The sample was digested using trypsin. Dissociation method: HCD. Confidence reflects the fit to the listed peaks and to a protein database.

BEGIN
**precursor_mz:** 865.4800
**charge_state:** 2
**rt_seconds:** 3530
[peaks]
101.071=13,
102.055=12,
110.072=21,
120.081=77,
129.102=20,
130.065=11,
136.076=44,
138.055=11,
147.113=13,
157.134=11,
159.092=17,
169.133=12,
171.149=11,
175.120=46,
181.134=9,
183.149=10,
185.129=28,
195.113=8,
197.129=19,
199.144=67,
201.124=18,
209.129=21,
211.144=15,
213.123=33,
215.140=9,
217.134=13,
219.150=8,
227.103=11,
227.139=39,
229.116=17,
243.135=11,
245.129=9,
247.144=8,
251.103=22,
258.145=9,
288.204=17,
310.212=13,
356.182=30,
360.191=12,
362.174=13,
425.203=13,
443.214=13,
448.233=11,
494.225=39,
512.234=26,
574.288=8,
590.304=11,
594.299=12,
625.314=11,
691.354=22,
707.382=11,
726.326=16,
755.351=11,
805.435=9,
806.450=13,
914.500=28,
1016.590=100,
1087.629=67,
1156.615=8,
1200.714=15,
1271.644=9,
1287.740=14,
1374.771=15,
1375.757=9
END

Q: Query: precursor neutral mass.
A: 1728.945 Da, the result of (m/z minus 1.00728) times 2.

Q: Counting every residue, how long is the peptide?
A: The peptide is 16 residues long.

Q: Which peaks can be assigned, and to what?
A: 175.120: y1, 594.299: y5, 707.382: y6, 806.450: y7, 1016.590: y9, 1087.629: y10, 1200.714: y11, 1287.740: y12, 1374.771: y13, 227.139: b2, 356.182: b3, 443.214: b4, 209.129: b2-H2O, 425.203: b4-H2O, 512.234: b5-H2O, 625.314: b6-H2O, 199.144: a2, 157.134: internal-IA-CO, 183.149: internal-PI-CO, 185.129: internal-IA, 201.124: internal-SI, 211.144: internal-PI, 215.140: internal-LE-CO, 243.135: internal-LE, 310.212: internal-PIV, 102.055: imm(E), 120.081: imm(F)

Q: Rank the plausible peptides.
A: [Acetyl]-ALESSIAPIVIFASNR
Estimated confidence: almost certain, 99%
Close rivals: none

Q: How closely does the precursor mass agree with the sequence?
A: m/z (calc) = 865.4778; error = +2.5 ppm.

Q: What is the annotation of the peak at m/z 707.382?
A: Peak at m/z 707.382, assigned y6: the last 6 residues (IFASNR), charge 1+.